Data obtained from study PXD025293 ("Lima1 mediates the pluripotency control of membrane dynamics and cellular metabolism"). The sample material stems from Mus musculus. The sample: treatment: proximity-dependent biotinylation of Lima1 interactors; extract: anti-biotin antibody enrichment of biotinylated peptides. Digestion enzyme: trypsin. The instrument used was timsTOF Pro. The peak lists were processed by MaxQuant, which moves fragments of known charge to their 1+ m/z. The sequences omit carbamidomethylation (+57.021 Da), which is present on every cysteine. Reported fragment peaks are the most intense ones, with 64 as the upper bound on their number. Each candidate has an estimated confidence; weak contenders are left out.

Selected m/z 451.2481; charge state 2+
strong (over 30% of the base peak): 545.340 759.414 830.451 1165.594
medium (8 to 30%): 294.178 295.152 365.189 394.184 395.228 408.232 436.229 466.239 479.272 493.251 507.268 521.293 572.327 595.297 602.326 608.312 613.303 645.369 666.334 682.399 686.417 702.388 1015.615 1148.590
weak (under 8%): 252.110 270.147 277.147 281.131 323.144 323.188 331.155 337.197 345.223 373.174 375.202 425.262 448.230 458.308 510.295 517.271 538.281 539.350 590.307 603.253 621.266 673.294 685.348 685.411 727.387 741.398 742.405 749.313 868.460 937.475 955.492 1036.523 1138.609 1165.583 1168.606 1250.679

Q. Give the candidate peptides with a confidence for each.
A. AAGGHITFK
Confidence: confident

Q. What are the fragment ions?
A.
  294.178 y2 +FK
  395.228 y3 +T
  645.369 y5 +HI
  323.188 y5++
  702.388 y6 +G
  759.414 y7 +G
  830.451 y8 +A
  394.184 b5
  507.268 b6 +I
  608.312 b7 +T
  741.398 y7-H2O
  590.307 b7-H2O
  479.272 a6
  252.110 int GGH
  323.144 int AGGH
  365.189 int GGHI